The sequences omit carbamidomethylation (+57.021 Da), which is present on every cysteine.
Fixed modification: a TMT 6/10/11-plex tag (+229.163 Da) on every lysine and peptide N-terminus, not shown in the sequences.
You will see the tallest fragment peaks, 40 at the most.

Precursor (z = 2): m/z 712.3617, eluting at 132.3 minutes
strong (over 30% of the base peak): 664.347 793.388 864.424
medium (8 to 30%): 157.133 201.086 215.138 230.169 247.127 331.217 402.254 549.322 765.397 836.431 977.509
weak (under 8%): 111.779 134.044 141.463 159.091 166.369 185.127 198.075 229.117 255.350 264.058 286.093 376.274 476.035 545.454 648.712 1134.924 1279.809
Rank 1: TAFDEAIAELD 99%
Molecular formula: C60[13C]4H99N12[15N]O23
Calculated mass: 1422.7081 Da
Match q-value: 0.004
Observed mass: 1422.709 Da
Marked peaks:
134.044  y1
157.133  int. AI-CO
185.127  int. AI
201.086  int. EA
229.117  y2-H2O
230.169  intact tag
247.127  y2
331.217  b1
402.254  b2
549.322  b3
664.347  b4
765.397  a5
793.388  b5
836.431  a6
864.424  b6
977.509  b7

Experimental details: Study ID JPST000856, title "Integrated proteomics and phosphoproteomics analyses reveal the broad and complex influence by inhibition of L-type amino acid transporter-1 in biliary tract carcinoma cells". The sample analysed here came from Homo sapiens. Experimental condition: strain: HuCCT1; material: biliary tract cancer cells; extract: whole proteome. Peptides were generated by digestion with trypsin. Analysis was carried out on Q Exactive.